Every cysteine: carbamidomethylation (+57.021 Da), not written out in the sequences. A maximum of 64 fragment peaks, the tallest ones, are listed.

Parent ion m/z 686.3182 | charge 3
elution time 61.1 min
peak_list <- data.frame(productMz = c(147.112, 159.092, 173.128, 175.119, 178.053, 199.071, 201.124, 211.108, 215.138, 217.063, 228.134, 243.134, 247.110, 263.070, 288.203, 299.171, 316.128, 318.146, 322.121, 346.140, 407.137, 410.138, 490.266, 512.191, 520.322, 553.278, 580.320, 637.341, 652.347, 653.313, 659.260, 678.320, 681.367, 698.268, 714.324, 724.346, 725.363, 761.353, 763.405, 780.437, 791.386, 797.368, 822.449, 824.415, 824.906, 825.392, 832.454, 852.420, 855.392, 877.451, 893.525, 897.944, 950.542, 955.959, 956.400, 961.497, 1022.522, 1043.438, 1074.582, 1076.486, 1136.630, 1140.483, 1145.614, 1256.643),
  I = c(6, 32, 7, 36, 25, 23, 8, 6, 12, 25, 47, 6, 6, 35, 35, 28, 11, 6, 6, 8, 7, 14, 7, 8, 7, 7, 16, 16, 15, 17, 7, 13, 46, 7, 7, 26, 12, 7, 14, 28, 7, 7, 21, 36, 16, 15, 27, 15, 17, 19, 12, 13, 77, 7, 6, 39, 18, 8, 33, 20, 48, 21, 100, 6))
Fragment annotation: 147.11 is y1, 159.09 is imm(W), 199.07 is b2-CH4SO, 263.07 is b2, 346.14 is b3-CH4SO, 410.14 is b3, 580.32 is y4, 637.34 is y10^2+, 681.37 is y5, 763.41 is y6-NH3, 780.44 is y6, 824.42 is y14^2+, 893.53 is y7, 897.94 is y15^2+, 950.54 is y8, 1136.63 is y9, 1256.64 is y10-NH3
Possible peptides:
1. M[Oxidation]DFGGMEHWGLVTYNRK, very high
PTMs: oxidation on M1
Formula: C91H133N25O26S2
Calculated monoisotopic mass: 2055.9295 Da
Share of listed intensity explained: 35%
Protein match: Aminopeptidase (DPMN_193970, A0A9D3Y1E4)
Protein positions: 387-403
Neutral mass: 2055.933 Da
Residues the ladder does not order: M1-D2, G4-E7, Y14-R16

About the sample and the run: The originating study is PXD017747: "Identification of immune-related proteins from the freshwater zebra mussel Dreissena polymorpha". Organism of origin: Dreissena polymorpha. Enzyme: trypsin. The instrument was Q Exactive HF.